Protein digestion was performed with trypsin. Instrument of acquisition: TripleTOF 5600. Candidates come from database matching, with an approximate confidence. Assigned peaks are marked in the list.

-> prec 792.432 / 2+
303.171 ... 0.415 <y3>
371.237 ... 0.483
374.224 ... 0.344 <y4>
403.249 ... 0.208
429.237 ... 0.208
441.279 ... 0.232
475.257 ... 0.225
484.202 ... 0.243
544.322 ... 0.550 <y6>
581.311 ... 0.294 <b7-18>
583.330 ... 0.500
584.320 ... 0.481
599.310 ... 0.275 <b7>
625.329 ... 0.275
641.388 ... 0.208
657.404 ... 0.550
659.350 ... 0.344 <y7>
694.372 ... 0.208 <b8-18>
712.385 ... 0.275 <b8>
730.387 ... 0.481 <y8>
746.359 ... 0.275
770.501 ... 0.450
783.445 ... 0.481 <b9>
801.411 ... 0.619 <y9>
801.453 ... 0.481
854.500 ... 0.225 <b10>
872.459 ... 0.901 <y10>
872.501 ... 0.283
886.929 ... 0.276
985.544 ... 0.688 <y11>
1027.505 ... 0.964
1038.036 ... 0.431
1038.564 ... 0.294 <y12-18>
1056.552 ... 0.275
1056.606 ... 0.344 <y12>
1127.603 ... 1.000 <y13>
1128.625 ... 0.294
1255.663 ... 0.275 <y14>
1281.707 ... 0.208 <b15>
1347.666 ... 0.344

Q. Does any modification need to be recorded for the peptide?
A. No, there is none to report.

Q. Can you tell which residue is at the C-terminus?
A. The residue is arginine (R).

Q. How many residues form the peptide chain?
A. Residue count: 18.

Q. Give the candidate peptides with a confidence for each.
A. GTGLQAAIAAADGIAAGR (prob. 99%)

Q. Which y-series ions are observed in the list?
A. y3, y4, y6, y7, y8, y9, y10, y11, y12, y13 and y14.

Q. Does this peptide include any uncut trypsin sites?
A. It has none.